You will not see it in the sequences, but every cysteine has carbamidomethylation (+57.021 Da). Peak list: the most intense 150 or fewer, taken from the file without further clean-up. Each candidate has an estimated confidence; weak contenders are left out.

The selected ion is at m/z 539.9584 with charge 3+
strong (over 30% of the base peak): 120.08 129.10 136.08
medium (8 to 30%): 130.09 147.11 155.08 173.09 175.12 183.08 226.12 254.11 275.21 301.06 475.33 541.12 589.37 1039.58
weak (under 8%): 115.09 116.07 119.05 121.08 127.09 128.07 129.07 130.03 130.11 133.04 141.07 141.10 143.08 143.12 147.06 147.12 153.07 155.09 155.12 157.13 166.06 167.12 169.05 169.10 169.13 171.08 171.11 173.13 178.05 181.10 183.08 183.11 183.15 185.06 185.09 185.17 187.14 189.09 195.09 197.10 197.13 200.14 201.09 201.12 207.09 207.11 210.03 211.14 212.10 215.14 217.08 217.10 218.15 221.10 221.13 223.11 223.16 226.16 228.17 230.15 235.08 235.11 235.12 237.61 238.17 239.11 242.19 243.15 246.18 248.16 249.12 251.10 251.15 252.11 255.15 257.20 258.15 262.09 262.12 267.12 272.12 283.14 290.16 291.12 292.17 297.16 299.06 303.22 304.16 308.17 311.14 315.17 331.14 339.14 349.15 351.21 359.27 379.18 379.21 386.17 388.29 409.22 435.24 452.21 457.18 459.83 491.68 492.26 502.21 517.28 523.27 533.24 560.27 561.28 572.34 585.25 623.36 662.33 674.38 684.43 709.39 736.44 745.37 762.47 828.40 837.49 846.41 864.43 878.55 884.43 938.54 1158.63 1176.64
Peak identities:
| m/z | ion |
|---|---|
| 120.08 | Imm-F |
| 121.08 | Imm-F 13C |
| 129.10 | y1-H2O |
| 130.09 | y1-NH3 |
| 130.11 | y1-H2O 13C |
| 147.11 | y1 |
| 173.09 | a2 |
| 183.08 | b2-H2O |
| 201.09 | b2 |
| 238.17 | y4^2+ |
| 254.11 | b3-H2O |
| 257.20 | y2-H2O |
| 272.12 | b3 |
| 275.21 | y2 |
| 297.16 | internal NSI-H2O |
| 308.17 | internal GIH |
| 311.14 | b4-H2O |
| 315.17 | internal NSI |
| 331.14 | internal FNS-H2O |
| 349.15 | internal FNS |
| 379.21 | internal AGIH |
| 388.29 | y3 |
| 409.22 | internal GIHT |
| 475.33 | y4 |
| 561.28 | b6-H2O |
| 572.34 | y5-NH3 |
| 589.37 | y5 |
| 662.33 | b7-H2O |
| 709.39 | y13^2+ |
| 736.44 | y6 |
| 837.49 | y7 |
| 864.43 | b9-H2O |
| 938.54 | y8 |
| 1039.58 | y9 |
| 1158.63 | y10-H2O |
| 1176.64 | y10 |
Peptide: EAAGIHTTTFNSIKK
Confidence in the match: 99%
Runners-up: none
Monoisotopic mass: 1616.8522 Da; Mass error: +0.7 ppm; Explained intensity: 50%; Bond coverage: 12 of 14; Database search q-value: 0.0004; Species: Plasmodium falciparum; Neutral mass: 1616.853 Da; Order not fixed by the main ion series: E1-A2, G4-I5

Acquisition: Species sampled: Plasmodium falciparum 3D7. The sample: strain: 3D7; genotype: PfMed31 HA-tagged; treatment: bait: PfMed31-HA. Enzymatic digestion was performed using trypsin. What were the spectra measured on? Q Exactive.